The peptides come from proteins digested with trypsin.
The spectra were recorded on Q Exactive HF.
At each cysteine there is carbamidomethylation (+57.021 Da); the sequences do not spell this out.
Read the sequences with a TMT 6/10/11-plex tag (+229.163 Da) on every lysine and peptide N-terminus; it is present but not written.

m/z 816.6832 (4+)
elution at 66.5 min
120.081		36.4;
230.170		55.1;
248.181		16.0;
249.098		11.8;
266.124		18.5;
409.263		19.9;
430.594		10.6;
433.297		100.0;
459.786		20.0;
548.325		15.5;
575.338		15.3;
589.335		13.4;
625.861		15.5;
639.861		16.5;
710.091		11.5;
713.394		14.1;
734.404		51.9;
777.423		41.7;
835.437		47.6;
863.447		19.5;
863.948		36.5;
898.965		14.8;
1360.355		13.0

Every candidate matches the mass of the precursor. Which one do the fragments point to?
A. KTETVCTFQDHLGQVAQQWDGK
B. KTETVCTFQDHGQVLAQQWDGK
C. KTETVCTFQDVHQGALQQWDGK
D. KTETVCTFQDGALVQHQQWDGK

Choice D (KTETVCTFQDGALVQHQQWDGK).

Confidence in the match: 99%
Peaks accounted for: y2+ at 433.30, tag ion at 230.17, y4+ at 734.40, b9++ at 777.42, b11++ M+1 at 863.95, F immonium at 120.08, b4++ at 459.79, b3++ at 409.26, b11++ at 863.45, int. QH at 266.12, b7++ at 639.86, y3+ at 548.33, b12++ at 898.97, b8++ at 713.39, b6++ at 589.34